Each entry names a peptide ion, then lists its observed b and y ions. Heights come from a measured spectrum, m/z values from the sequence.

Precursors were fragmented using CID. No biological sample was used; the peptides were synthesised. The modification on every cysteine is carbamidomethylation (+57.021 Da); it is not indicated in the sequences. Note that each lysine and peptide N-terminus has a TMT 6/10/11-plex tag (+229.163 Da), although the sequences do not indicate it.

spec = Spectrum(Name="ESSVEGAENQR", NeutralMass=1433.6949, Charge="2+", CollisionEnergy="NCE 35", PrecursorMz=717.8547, peakList={303.178: (30, "y2"), 337.664: (10, "y6 2+"), 359.213: (330, "b1"), 402.186: (20, "y7 2+"), 417.220: (420, "y3"), 446.245: (150, "b2"), 495.236: (30, "y9 2+"), 533.277: (190, "b3"), 546.263: (80, "y4"), 617.300: (50, "y5"), 632.345: (320, "b4"), 674.322: (999, "y6"), 761.388: (829, "b5"), 803.364: (230, "y7"), 818.409: (160, "b6"), 889.446: (340, "b7"), 902.433: (160, "y8"), 989.465: (210, "y9"), 1018.489: (639, "b8"), 1076.497: (539, "y10"), 1132.532: (150, "b9"), 1260.591: (140, "b10")})

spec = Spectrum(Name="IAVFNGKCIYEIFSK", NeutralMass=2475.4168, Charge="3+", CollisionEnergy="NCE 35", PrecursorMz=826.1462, peakList={343.254: (210, "b1"), 376.276: (150, "y1"), 414.291: (220, "b2"), 463.308: (250, "y2"), 513.360: (240, "b3"), 594.879: (150, "b7 2+"), 610.376: (490, "y3"), 644.844: (10, "y8 2+"), 660.428: (170, "b4"), 674.894: (450, "b8 2+"), 723.460: (410, "y4"), 731.436: (370, "b9 2+"), 774.471: (160, "b5"), 812.968: (280, "b10 2+"), 831.493: (20, "b6"), 851.984: (110, "y10 2+"), 852.503: (290, "y5"), 877.489: (619, "b11 2+"), 909.005: (230, "y11 2+"), 934.031: (360, "b12 2+"), 982.539: (519, "y12 2+"), 1007.565: (250, "b13 2+"), 1015.566: (350, "y6"), 1032.074: (410, "y13 2+"), 1051.081: (120, "b14 2+"), 1067.592: (999, "y14 2+"), 1128.650: (90, "y7"), 1188.750: (20, "b7"), 1288.681: (100, "y8"), 1348.781: (10, "b8"), 1461.865: (10, "b9"), 1702.960: (10, "y10"), 1753.971: (10, "b11")})

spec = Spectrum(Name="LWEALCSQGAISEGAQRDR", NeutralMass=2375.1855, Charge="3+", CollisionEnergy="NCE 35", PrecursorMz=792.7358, peakList={290.146: (20, "y2"), 343.254: (130, "b1"), 351.686: (180, "y6 2+"), 416.207: (10, "y7 2+"), 459.723: (30, "y8 2+"), 516.265: (20, "y9 2+"), 529.334: (80, "b2"), 551.784: (30, "y10 2+"), 580.294: (30, "y11 2+"), 644.324: (10, "y12 2+"), 645.343: (10, "y5"), 658.376: (180, "b3"), 687.840: (60, "y13 2+"), 702.364: (50, "y6"), 729.413: (190, "b4"), 767.855: (80, "y14 2+"), 824.397: (80, "y15 2+"), 831.407: (10, "y7"), 842.497: (240, "b5"), 859.916: (220, "y16 2+"), 918.439: (30, "y8"), 924.437: (80, "y17 2+"), 1002.528: (100, "b6"), 1017.477: (300, "y18 2+"), 1044.031: (40, "b17 2+"), 1089.560: (40, "b7"), 1101.544: (999, "b18 2+"), 1102.560: (240, "y10"), 1159.581: (10, "y11"), 1217.619: (30, "b8"), 1274.640: (20, "b9"), 1345.677: (60, "b10"), 1458.761: (30, "b11"), 1545.793: (20, "b12"), 1674.836: (50, "b13")})

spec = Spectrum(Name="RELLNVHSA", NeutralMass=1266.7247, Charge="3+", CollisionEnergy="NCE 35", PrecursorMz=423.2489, peakList={177.087: (238, "y2"), 258.161: (71, "b2 2+"), 314.146: (48, "y3"), 371.245: (262, "b4 2+"), 413.214: (24, "y4"), 428.266: (190, "b5 2+"), 477.800: (857, "b6 2+"), 546.330: (999, "b7 2+"), 589.846: (48, "b8 2+"), 855.525: (24, "b5"), 954.593: (48, "b6")})